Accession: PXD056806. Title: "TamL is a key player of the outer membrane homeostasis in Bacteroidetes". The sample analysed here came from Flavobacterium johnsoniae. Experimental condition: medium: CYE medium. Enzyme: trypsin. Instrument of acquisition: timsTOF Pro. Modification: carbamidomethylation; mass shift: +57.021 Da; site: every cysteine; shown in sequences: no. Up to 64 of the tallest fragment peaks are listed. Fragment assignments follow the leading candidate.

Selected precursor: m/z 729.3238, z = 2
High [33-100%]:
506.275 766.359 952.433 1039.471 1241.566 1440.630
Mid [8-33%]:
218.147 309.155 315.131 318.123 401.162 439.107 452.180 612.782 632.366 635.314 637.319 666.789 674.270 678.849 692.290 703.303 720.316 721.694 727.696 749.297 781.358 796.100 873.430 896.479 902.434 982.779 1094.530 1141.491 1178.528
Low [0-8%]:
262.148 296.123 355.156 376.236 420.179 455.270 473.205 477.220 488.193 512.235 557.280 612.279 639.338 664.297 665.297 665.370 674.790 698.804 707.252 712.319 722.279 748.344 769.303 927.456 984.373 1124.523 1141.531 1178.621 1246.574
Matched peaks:
ion	m/z
y2	262.148
y4	506.275
y5	635.314
y6	766.359
y7	952.433
y8	1039.471
y10	1241.566
b3	318.123
b6	692.290
y6-H2O	748.344
y10-H2O 2+	612.279
y10-NH3 2+	612.782
b4-H2O	401.162
b5-H2O	488.193
b6-H2O	674.270
a6	664.297
parent-H2O 2+	720.316
Best match: TDTTSWMEMISR
Estimated confidence: high, 99%
Modified residues: none; Formula: C60H96N16O22S2; Share of listed intensity explained: 51%; Bonds covered: 8 of 11; Organism: Flavobacterium johnsoniae